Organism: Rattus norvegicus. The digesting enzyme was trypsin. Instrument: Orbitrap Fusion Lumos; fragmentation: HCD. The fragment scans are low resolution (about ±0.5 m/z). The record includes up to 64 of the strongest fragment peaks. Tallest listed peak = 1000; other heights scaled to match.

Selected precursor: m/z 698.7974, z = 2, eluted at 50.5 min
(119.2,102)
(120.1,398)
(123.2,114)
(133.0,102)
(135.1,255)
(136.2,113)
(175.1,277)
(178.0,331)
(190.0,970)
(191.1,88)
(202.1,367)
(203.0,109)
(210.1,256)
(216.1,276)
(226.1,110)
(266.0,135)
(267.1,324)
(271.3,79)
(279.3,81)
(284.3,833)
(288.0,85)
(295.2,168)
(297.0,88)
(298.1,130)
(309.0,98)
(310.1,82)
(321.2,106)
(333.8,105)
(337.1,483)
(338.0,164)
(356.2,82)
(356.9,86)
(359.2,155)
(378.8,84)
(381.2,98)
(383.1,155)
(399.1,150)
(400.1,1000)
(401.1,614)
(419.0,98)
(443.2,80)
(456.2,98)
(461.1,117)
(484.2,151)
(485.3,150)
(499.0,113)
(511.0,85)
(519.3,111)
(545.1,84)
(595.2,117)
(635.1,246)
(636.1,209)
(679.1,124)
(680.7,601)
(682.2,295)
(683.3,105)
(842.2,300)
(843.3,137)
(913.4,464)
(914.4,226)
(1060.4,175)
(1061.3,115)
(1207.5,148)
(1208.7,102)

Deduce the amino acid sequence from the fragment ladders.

Converting the precursor at m/z 698.7974 (2+) to neutral mass gives 1395.580 Da.

In the y series, reading runs from the C-terminus and begins at water plus a proton (19.018):
y1 175.1: +156.1 = R
y3 359.2: +184.1 = a gap consistent with A + L/I, or P + S
y4 519.3: +160.1 = C(+57.02)
y5 682.2: +162.9 = Y
y6 842.2: +160.0 = C(+57.02)
y7 913.4: +71.2 = A
y8 1060.4: +147.0 = F
y9 1207.5: +147.1 = F
Taking the last y ion from MH+ leaves 189.1 = unidentified residues

We read the b series from the N-terminus, starting from a proton (1.007):
b 190.0: +189.0 = unidentified residues
b 337.1: +147.1 = F
b 484.2: +147.1 = F

Together the steps give (189.0 Da)FFAC(cam)YC(cam)(184.1 Da)R, with each open stretch written as its mass.

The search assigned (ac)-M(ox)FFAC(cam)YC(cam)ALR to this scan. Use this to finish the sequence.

189.0: (ac)-M(ox), 189.046 by calculation
184.1: AL, 184.121 by calculation
Total: 1395.577 Da calculated, 1395.580 Da from the precursor.

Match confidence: 99%
Peak annotations:
175.1	y1 +R
359.2	y3 +AL
519.3	y4 +C(cam)
682.2	y5 +Y
842.2	y6 +C(cam)
913.4	y7 +A
1060.4	y8 +F
1207.5	y9 +F
190.0	b1 +(ac)-M(ox)
337.1	b2 +F
484.2	b3 +F
271.3	y2-NH3
309.0	a2
456.2	a3
120.1	F immonium
683.3	y5 isotope
843.3	y6 isotope
914.4	y7 isotope
1061.3	y8 isotope
1208.7	y9 isotope